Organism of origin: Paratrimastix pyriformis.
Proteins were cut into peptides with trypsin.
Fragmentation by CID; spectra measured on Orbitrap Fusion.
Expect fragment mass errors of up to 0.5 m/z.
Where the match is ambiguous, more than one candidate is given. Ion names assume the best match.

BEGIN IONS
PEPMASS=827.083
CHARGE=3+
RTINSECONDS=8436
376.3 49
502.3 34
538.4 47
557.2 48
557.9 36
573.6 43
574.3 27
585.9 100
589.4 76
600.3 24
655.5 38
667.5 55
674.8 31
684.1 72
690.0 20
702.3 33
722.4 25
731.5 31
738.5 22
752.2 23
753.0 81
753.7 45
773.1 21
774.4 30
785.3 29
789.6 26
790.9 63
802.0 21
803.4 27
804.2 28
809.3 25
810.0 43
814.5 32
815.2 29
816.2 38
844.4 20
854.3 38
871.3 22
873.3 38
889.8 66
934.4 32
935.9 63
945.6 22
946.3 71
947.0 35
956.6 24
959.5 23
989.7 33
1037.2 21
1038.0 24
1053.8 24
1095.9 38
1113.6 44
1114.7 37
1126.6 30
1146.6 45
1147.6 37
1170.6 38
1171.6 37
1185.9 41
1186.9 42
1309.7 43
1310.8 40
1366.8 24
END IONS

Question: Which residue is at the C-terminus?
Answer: Arginine (R)

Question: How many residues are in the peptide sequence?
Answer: Length: 22 residues.

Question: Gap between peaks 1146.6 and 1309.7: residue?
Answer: Spacing 163.1 -> tyrosine (Y), residue mass 163.1.

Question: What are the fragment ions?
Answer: 585.9 y12(2+); 589.4 y5; 684.1 b11(2+); 946.3 b17(2+); 889.8 b16(2+); 667.5 y13(2+); 557.2 y11(2+); 1146.6 b9; 1113.6 y11; 1309.7 b10; 1310.8 b10 M+1; 1095.9 b20(2+); 1170.6 y12; 854.3 b15(2+); 1114.7 y11 M+1; 1147.6 b9 M+1; 502.3 y4; 989.7 b18(2+); 731.5 y15(2+); 774.4 a5; 1366.8 b11; 959.5 y9; 1037.2 b19-H2O(2+); 844.4 y8

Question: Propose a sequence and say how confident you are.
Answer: (+229.16)-LWADSSEGAYGPGDAALSLVDR, 99%